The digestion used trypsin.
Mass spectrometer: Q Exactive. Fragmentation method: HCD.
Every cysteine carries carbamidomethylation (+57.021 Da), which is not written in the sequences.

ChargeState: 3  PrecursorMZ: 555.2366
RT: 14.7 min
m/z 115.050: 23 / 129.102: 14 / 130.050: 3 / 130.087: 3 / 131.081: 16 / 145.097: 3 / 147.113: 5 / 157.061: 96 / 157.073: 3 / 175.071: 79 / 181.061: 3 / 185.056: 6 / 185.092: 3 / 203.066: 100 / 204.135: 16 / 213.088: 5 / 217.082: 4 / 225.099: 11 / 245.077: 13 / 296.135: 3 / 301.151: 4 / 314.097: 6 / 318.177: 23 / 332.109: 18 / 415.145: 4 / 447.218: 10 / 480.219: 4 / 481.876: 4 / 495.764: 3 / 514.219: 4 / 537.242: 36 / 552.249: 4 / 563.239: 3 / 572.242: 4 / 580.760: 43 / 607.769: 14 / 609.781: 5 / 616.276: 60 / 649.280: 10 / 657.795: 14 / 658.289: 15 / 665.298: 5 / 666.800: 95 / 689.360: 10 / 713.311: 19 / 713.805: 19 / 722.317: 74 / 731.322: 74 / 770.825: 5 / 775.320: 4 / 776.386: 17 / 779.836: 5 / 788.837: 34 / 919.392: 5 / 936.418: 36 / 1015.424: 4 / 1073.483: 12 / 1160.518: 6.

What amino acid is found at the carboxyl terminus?
Lysine [K].

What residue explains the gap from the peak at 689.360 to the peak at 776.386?
They sit 87.026 apart, and that matches serine (S) (residue mass 87.032).

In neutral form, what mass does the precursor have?
First m/z − 1.00728, then × 3: 1662.688 Da.

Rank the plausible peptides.
SDETASHCSK(+114.04)ENGK
Estimated probability: 99%

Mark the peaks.
y_1 147.113
y_2 204.135
y_3 318.177
y_4 447.218
y_5 689.360
y_6 776.386
y_7 936.418
y_8 1073.483
y_8^2 537.242
y_9 1160.518
y_9^2 580.760
y_10^2 616.276
y_11^2 666.800
y_12^2 731.322
y_13^2 788.837
b_2 203.066
b_3 332.109
y_1-18 129.102
y_1-17 130.087
y_3-17 301.151
y_7-17 919.392
y_9-17^2 572.242
y_10-17^2 607.769
y_11-18^2 657.795
y_11-17^2 658.289
y_12-18^2 722.317
y_13-18^2 779.836
b_2-18 185.056
b_3-18 314.097
b_4-18 415.145
a_2 175.071
internal DE-28 217.082
internal SH 225.099
internal DE 245.077
internal ASH 296.135

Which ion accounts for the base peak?
At m/z 203.066: b_2, corresponding to the first 2 residues (SD), charge 1+.

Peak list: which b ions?
b2 and b3.